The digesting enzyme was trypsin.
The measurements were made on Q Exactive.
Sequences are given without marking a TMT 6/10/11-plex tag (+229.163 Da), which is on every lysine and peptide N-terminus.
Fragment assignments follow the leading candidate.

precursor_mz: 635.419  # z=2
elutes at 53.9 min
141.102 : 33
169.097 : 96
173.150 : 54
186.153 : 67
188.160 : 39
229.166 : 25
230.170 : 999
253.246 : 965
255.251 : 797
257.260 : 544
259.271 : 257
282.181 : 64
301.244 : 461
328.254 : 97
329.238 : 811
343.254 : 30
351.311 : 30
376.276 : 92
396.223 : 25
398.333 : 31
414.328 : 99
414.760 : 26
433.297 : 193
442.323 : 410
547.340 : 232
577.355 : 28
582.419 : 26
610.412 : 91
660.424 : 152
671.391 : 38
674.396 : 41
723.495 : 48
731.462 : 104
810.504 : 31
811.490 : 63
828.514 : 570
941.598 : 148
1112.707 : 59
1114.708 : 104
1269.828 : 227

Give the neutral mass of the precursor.
Neutral mass: 1268.823 Da; formula: (m/z − 1.00728) × 2.

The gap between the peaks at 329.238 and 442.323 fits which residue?
The two peaks differ by 113.085; this matches leucine or isoleucine (L/I), residue mass 113.084.

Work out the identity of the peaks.
y1 (376.28) | y2 (433.30) | y3 (547.34) | y4 (660.42) | y5 (731.46) | y6 (828.51) | y6²⁺ (414.76) | y7 (941.60) | b1 (329.24) | b2 (442.32) | b4 (610.41) | b5 (723.50) | y6-NH3 (811.49) | a1 (301.24) | a2 (414.33) | a4 (582.42) | precursor (1269.83) | internal PA-CO (141.10) | internal PA (169.10) | internal LPA (282.18) | internal PALN (396.22) | whole tag (230.17)

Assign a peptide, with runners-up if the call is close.
VLPALNGK [firm]